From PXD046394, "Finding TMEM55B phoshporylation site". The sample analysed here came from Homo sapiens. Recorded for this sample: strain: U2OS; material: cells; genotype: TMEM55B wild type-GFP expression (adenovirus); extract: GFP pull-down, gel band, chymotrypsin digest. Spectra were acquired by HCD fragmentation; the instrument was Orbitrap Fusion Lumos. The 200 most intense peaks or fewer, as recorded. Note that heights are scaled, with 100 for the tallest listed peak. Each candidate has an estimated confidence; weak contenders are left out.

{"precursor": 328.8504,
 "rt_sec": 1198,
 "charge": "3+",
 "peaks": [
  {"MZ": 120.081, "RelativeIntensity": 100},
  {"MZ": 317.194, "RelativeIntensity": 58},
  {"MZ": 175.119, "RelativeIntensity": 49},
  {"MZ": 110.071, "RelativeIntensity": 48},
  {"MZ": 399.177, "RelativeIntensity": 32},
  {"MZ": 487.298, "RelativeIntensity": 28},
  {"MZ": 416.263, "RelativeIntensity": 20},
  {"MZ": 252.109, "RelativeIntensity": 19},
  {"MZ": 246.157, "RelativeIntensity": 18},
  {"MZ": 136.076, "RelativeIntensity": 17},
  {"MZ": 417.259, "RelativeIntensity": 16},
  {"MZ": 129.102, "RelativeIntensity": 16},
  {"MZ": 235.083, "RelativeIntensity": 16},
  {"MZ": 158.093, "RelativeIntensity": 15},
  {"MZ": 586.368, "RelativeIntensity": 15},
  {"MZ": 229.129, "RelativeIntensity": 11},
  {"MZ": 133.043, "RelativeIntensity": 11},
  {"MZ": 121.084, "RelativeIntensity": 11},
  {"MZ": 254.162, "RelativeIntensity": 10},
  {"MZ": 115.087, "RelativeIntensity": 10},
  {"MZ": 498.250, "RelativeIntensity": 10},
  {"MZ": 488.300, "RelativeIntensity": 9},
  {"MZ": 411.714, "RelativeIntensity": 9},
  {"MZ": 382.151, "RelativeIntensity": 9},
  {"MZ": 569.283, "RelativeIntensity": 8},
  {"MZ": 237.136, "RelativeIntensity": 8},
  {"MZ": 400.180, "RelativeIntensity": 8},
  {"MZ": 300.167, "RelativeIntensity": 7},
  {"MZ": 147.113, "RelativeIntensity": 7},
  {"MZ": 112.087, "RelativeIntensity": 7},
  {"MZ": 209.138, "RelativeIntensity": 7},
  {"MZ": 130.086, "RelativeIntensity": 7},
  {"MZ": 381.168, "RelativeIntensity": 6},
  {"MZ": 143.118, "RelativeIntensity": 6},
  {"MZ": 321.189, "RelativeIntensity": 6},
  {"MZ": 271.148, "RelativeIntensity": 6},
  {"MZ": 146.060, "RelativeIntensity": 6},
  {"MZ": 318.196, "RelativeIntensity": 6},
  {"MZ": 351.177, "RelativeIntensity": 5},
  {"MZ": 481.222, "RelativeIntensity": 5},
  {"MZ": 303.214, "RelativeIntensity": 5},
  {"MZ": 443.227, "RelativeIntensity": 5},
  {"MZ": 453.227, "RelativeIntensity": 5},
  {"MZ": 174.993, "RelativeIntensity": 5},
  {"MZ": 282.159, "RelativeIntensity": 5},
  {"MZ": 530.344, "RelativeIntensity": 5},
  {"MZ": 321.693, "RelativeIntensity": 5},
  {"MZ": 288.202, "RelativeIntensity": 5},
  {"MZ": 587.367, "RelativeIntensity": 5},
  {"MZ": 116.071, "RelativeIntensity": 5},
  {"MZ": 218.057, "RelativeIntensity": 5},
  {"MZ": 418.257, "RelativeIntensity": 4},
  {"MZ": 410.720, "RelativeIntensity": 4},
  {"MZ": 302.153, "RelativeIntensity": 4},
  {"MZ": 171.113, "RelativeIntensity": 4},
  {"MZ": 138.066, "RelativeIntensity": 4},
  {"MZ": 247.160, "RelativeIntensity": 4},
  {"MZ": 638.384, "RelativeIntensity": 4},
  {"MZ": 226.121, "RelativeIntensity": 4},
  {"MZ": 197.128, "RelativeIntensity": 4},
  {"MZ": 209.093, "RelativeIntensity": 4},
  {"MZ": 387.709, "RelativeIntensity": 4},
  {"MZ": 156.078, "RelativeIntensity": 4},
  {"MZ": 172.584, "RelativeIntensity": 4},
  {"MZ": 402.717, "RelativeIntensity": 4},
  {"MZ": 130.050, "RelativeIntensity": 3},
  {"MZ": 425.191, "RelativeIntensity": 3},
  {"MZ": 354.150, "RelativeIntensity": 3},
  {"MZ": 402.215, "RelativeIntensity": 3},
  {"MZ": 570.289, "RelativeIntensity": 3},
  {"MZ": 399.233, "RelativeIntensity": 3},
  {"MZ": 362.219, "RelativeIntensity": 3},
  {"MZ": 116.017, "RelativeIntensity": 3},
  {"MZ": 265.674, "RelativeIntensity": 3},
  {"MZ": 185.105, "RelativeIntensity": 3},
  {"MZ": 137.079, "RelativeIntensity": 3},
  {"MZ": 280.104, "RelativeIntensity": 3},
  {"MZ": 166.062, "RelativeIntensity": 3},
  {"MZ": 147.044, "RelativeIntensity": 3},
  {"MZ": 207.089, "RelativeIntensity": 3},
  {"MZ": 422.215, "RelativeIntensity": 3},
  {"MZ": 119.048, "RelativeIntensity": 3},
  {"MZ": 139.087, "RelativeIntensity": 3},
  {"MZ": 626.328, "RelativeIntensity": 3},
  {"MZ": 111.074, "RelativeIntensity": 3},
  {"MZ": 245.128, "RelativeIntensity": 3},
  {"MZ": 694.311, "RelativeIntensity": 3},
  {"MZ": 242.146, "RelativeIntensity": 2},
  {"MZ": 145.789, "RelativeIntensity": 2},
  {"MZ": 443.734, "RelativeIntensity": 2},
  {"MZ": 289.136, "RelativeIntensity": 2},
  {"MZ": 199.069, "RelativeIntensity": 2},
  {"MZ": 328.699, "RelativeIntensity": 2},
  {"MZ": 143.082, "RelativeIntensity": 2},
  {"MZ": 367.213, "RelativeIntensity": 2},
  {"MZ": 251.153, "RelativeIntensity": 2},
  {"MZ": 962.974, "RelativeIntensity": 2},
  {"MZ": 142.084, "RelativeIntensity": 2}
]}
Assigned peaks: 120.081 is F immonium | 317.194 is y3 | 175.119 is y1 | 110.071 is H immonium | 399.177 is b3 | 487.298 is y5 | 416.263 is y4 | 252.109 is NH internal | 246.157 is y2 | 158.093 is y1-NH3 | 586.368 is y6 | 229.129 is y2-NH3 | 121.084 is F immonium isotope | 115.087 is AA-CO internal | 498.250 is b4 | 488.300 is y5 isotope | 382.151 is b3-NH3 | 569.283 is b5 | 237.136 is HV internal | 400.180 is b3 isotope | 300.167 is y3-NH3 | 112.087 is R-NH3 immonium | 209.138 is HV-CO internal | 381.168 is b3-H2O | 143.118 is VA-CO internal | 318.196 is y3 isotope | 351.177 is NHV internal | 481.222 is b4-NH3 | 587.367 is y6 isotope | 410.720 is y8-NH3 2+ | 171.113 is VA internal | 247.160 is y2 isotope | 570.289 is b5 isotope | 399.233 is y4-NH3 | 362.219 is y7 2+ | 422.215 is NHVA internal | 111.074 is H immonium isotope | 143.082 is AA internal
Match: FNHVAVAAR (confident)
PTMs: none | Theoretical neutral mass: 983.5301 Da | Share of listed intensity explained: 66% | Bond coverage: 7 of 8 | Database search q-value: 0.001 | Taxon: Homo sapiens | Observed mass: 983.529 Da